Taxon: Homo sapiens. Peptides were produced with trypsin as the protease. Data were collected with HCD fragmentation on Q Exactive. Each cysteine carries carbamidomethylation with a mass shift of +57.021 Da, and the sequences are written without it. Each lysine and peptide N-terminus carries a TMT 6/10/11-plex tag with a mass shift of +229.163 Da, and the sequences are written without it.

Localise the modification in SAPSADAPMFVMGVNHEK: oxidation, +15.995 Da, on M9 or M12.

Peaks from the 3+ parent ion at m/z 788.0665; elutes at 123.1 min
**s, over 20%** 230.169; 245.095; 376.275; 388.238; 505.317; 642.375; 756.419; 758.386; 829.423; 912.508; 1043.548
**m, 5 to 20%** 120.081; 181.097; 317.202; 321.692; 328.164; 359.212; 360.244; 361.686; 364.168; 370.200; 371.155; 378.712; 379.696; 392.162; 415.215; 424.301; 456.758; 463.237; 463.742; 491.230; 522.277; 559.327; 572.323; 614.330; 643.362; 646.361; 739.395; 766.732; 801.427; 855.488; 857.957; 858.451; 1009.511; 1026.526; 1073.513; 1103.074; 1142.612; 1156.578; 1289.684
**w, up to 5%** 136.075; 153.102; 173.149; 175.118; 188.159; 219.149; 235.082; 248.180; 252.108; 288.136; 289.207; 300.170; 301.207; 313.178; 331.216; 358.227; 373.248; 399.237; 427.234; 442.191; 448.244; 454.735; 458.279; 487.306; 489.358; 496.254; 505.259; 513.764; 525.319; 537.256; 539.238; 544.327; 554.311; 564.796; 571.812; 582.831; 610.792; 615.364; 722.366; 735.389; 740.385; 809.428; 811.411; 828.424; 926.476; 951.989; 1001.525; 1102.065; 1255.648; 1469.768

The modification is assigned to M9: SAPSADAPM[+15.9949]FVMGVNHEK. Supporting ion data: y7 at 1043.548, b9 at 1073.513 and y8 at 1142.612. Fit: M9, not M12.

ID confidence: confident
Assigned peaks: 376.275 [y1] | 505.317 [y2] | 642.375 [y3] | 321.692 [y3++] | 756.419 [y4] | 378.712 [y4++] | 855.488 [y5] | 912.508 [y6] | 456.758 [y6++] | 1043.548 [y7] | 522.277 [y7++] | 1142.612 [y8] | 571.812 [y8++] | 1289.684 [y9] | 317.202 [b1] | 388.238 [b2] | 572.323 [b4] | 643.362 [b5] | 758.386 [b6] | 829.423 [b7] | 926.476 [b8] | 1073.513 [b9] | 487.306 [y2-H2O] | 313.178 [y3-NH3++] | 739.395 [y4-NH3] | 370.200 [y4-NH3++] | 448.244 [y6-NH3++] | 1026.526 [y7-NH3] | 513.764 [y7-NH3++] | 1469.768 [y11-CH4SO] | 554.311 [b4-H2O] | 811.411 [b7-H2O] | 1009.511 [b9-CH4SO] | 1156.578 [b10-CH4SO] | 1255.648 [b11-CH4SO] | 289.207 [a1] | 360.244 [a2] | 544.327 [a4] | 615.364 [a5] | 801.427 [a7] | 766.732 [precursor-CH4SO+++] | 245.095 [internal PM[+15.9949]] | 252.108 [internal NH] | 288.136 [internal VMG] | 371.155 [internal PSAD] | 392.162 [internal PM[+15.9949]F] | 442.191 [internal PSADA] | 491.230 [internal PM[+15.9949]FV] | 120.081 [imm(F)] | 230.169 [intact tag]